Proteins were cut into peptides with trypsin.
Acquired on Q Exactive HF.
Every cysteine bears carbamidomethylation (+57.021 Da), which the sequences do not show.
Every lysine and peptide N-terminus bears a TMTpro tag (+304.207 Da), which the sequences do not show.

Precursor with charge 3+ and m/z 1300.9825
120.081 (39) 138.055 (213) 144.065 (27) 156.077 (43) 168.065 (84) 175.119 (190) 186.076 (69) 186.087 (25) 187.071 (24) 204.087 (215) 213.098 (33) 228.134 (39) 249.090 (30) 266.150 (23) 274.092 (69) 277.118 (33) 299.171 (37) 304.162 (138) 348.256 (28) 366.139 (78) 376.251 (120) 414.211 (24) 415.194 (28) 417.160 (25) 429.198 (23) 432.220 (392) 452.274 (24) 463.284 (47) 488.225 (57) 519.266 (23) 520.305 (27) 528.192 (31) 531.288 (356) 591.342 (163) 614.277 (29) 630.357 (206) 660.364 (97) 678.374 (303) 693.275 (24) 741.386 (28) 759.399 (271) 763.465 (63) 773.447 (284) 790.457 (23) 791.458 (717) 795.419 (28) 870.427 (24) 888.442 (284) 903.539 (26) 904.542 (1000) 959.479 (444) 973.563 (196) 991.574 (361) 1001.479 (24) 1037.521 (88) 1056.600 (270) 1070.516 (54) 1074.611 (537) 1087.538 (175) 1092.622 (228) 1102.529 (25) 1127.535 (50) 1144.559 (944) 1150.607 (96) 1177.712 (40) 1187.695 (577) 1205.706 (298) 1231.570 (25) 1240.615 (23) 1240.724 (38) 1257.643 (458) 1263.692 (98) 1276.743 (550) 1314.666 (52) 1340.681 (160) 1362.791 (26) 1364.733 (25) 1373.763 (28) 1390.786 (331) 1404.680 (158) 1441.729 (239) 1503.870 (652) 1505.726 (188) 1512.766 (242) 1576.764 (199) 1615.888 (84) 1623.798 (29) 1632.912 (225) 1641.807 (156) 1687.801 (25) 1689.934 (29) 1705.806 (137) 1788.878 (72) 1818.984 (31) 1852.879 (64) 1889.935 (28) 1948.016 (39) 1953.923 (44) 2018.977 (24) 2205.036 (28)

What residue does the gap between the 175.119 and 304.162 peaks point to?
Gap of 129.043 observed, consistent with residue mass 129.043 for glutamate (E).

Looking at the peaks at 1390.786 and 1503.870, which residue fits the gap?
Taking the difference yields 113.084, in agreement with leucine or isoleucine (L/I), residue mass 113.084.

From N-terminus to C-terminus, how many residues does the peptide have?
The peptide has 34 residues.

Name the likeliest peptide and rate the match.
1) ASGASILSTLANLEGEETFEATM[Oxidation]LGQAEEVVQER - very strong

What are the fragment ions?
ion	m/z
imm(F)	120.081
y1	175.119
internal AN	186.087
internal EG	187.071
internal NL	228.134
internal TM[Oxidation]	249.090
y4++	266.150
internal FE	277.118
internal LAN	299.171
y2	304.162
a1	348.256
b1	376.251
y3-H2O	414.211
y3-NH3	415.194
internal GEET	417.160
internal LEGE	429.198
y3	432.220
b2	463.284
b3	520.305
y4	531.288
b4	591.342
y5	630.357
b5-H2O	660.364
b5	678.374
y6-H2O	741.386
y6	759.399
a6	763.465
b6-H2O	773.447
b6	791.458
y7-H2O	870.427
y7	888.442
b7	904.542
y8	959.479
b8-H2O	973.563
b8	991.574
y9-NH3	1070.516
b9-H2O	1074.611
y9	1087.538
b9	1092.622
y10-NH3	1127.535
y10	1144.559
a10	1177.712
b10-H2O	1187.695
b10	1205.706
y11-NH3	1240.615
y11	1257.643
b11	1276.743
y12-CH4SO	1340.681
a12	1362.791
b12-NH3	1373.763
b12	1390.786
y12	1404.680
y13-CH4SO	1441.729
b13	1503.870
y13	1505.726
y14-CH4SO	1512.766
y14	1576.764
b14-NH3	1615.888
b14	1632.912
y15-CH4SO	1641.807
y15-H2O	1687.801
b15	1689.934
y15	1705.806
y16-CH4SO	1788.878
b16	1818.984
y16	1852.879
y17-CH4SO	1889.935
b17	1948.016
y17	1953.923
y18-CH4SO	2018.977
y20-CH4SO	2205.036